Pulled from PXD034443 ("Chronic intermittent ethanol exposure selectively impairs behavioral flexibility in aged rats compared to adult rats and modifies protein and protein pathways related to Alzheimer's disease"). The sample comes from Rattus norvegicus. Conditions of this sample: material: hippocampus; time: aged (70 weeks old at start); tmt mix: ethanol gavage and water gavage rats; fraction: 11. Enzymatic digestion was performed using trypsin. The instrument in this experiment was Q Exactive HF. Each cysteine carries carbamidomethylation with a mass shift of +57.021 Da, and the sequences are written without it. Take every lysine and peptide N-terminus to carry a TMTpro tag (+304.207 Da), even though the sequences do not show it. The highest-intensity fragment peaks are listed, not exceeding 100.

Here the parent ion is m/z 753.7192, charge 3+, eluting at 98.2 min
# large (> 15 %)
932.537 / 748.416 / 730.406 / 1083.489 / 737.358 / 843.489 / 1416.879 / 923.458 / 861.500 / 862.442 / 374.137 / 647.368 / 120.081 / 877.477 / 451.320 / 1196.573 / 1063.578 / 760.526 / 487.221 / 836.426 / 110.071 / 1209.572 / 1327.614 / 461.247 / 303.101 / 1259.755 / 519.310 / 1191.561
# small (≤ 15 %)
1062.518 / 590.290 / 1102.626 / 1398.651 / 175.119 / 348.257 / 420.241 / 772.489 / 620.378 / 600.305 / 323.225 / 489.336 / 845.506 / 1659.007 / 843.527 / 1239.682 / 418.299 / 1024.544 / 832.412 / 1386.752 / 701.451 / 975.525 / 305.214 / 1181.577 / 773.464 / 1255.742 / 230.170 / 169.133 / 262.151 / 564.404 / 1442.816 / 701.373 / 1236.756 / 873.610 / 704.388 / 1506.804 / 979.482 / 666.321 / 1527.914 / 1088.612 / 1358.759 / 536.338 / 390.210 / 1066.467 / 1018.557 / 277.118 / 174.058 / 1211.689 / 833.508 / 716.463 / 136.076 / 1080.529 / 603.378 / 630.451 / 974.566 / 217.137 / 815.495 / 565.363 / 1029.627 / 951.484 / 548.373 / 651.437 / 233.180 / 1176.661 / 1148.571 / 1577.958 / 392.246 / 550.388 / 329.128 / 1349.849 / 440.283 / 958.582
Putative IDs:
1) DVQTLAMLCSVFEAQSR - 0.99
Formula: C90[13C]7H160N24[15N]2O31S2
Calculated monoisotopic mass: 2258.1360 Da
Precursor error: -0.1 ppm
Bond coverage: 16 of 16
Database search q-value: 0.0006
Neutral mass: 2258.136 Da
Ion assignments: 175.119 (y1), 262.151 (y2), 390.210 (y3), 461.247 (y4), 590.290 (y5), 737.358 (y6), 836.426 (y7), 923.458 (y8), 1083.489 (y9), 1196.573 (y10), 1327.614 (y11), 1398.651 (y12), 420.241 (b1), 519.310 (b2), 647.368 (b3), 748.416 (b4), 861.500 (b5), 932.537 (b6), 1063.578 (b7), 1176.661 (b8), 1066.467 (y9-NH3), 730.406 (b4-H2O), 843.489 (b5-H2O), 392.246 (a1), 833.508 (a5), 277.118 (internal-FE), 120.081 (imm F), 305.214 (intact tag)